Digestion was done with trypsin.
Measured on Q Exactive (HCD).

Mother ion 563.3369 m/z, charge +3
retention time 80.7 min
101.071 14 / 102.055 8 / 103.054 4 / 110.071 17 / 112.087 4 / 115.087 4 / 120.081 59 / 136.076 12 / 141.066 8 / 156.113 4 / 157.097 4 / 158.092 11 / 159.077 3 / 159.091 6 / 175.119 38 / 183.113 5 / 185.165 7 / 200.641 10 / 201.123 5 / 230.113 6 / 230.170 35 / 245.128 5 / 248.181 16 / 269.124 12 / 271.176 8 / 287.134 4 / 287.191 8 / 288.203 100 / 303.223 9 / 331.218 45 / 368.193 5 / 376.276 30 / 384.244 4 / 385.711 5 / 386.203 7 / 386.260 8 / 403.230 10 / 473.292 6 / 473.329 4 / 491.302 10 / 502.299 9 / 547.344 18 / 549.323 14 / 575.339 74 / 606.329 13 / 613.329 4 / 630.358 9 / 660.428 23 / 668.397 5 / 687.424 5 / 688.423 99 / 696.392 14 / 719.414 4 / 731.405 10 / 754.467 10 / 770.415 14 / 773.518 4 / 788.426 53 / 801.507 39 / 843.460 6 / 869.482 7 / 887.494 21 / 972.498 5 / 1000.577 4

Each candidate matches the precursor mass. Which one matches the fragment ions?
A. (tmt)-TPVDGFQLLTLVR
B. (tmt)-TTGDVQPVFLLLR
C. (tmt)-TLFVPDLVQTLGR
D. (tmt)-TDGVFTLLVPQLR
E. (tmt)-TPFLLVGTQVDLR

Best fit: E

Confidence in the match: firm
Annotated peaks:
y1 175.119
y2 288.203
y3 403.230
y4 502.299
y5 630.358
y6 731.405
y7 788.426
y8 887.494
y9 1000.577
b1 331.218
b3 575.339
b4 688.423
b5 801.507
y1-NH3 158.092
y2-NH3 271.176
y3-NH3 386.203
y5-NH3 613.329
y7-H2O 770.415
y7-H2O++ 385.711
y8-H2O 869.482
a1 303.223
a3 547.344
a4 660.428
a5 773.518
internal-GT-H2O 141.066
internal-VG 157.097
internal-GT 159.077
internal-TQ 230.113
internal-PF 245.128
internal-GTQ-H2O 269.124
internal-GTQ 287.134
immonium Q 101.071
immonium R-NH3 112.087
immonium F 120.081
whole tag 230.170